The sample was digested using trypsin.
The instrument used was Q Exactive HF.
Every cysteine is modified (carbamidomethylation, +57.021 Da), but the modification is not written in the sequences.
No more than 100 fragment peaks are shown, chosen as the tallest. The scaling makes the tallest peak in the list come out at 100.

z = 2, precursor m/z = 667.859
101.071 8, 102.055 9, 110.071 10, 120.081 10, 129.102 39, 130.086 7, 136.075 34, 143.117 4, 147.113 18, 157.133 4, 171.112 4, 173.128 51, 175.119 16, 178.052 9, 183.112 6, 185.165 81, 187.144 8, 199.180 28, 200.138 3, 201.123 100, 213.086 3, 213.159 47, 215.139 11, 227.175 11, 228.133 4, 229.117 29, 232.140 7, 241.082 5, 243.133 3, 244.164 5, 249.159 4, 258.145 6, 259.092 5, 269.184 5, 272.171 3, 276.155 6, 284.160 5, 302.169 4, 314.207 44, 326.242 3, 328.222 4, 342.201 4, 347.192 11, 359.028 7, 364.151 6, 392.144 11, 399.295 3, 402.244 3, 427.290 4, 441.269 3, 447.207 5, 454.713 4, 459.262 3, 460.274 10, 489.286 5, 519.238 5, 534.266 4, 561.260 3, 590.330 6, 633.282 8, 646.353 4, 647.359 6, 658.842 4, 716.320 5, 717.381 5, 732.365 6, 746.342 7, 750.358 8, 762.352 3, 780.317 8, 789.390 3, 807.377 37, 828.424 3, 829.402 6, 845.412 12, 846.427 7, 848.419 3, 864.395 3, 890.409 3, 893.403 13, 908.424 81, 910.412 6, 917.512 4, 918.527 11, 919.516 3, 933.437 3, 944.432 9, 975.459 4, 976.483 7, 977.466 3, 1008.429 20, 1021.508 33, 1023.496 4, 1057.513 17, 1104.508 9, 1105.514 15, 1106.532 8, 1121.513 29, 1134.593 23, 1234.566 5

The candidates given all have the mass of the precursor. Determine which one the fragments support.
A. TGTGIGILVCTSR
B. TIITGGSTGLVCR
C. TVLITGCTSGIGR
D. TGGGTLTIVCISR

Best fit: C
Compare the matched b and y ions: 1 for A, 3 for B, 13 for C and 1 for D.

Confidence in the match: secure, 99%
Labelled peaks:
175.119 → y(1)
232.140 → y(2)
402.244 → y(4)
590.330 → y(6)
750.358 → y(7)
807.377 → y(8)
908.424 → y(9)
454.713 → y(9)^2+
1021.508 → y(10)
1134.593 → y(11)
201.123 → b(2)
314.207 → b(3)
427.290 → b(4)
890.409 → y(9)-H2O
183.112 → b(2)-H2O
828.424 → b(8)-H2O
173.128 → a(2)
399.295 → a(4)
228.133 → GIG internal
258.145 → SGI internal
328.222 → LIT internal
Further peaks fit a co-eluting peptide: VILDLM[Oxidation]NNEEK/2 at m/z 667.34, with y(1) 147.113, b(2) 213.159, y(2) 276.155, b(3) 326.242, b(4) 441.269, y(4) 519.238, y(5) 633.282, y(6) 780.317, y(7) 893.403, y(8) 1008.429, y(9) 1121.513